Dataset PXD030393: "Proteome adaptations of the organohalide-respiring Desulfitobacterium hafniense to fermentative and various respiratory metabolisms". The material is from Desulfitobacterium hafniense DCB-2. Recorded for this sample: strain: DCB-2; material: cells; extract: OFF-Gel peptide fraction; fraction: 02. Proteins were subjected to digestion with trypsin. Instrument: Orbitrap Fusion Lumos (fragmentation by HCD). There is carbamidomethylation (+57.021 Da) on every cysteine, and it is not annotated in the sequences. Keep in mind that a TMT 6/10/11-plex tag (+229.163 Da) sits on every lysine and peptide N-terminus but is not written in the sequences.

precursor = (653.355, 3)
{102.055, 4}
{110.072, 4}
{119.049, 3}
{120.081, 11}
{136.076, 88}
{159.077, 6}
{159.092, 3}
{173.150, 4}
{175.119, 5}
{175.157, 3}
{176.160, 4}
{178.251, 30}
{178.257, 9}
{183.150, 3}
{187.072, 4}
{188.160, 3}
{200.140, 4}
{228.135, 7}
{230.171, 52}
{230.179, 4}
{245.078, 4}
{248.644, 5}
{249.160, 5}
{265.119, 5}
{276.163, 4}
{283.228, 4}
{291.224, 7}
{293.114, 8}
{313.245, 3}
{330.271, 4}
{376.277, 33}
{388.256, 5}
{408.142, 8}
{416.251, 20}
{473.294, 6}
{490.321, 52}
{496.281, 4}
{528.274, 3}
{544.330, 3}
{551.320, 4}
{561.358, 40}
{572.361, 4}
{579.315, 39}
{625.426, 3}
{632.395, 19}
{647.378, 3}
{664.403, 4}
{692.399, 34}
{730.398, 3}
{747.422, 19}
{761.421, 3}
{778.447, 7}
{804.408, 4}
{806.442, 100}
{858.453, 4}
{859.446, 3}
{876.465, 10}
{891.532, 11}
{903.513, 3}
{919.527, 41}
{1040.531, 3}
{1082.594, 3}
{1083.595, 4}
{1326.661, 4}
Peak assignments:
y(1) 376.277
y(2) 490.321
y(3) 561.358
y(4) 632.395
y(5) 747.422
y(6) 876.465
b(1) 416.251
b(2) 579.315
b(3) 692.399
b(4) 806.442
b(5) 919.527
b(6) 1082.594
b(8) 1326.661
y(2)-NH3 473.294
y(3)-NH3 544.330
y(5)-NH3 730.398
y(6)-H2O 858.453
y(6)-NH3 859.446
a(1) 388.256
a(2) 551.320
a(3) 664.403
a(4) 778.447
a(5) 891.532
internal DA-CO 159.077
internal DA 187.072
internal LN-CO 200.140
internal LN 228.135
internal ED 245.078
internal YE-CO 265.119
internal YE 293.114
internal YED 408.142
imm E 102.055
imm Y 136.076
imm W 159.092
whole tag 230.171
Assignment: WYLNLYEDAANK
ID confidence: 0.99
Runners-up: none close
Protein match: Uncharacterized protein (Dhaf_2184, B8FSK7)
Protein positions: 645-656
Organism: Desulfitobacterium hafniense
Neutral mass: 1957.043 Da
Order not shown by the fragments: none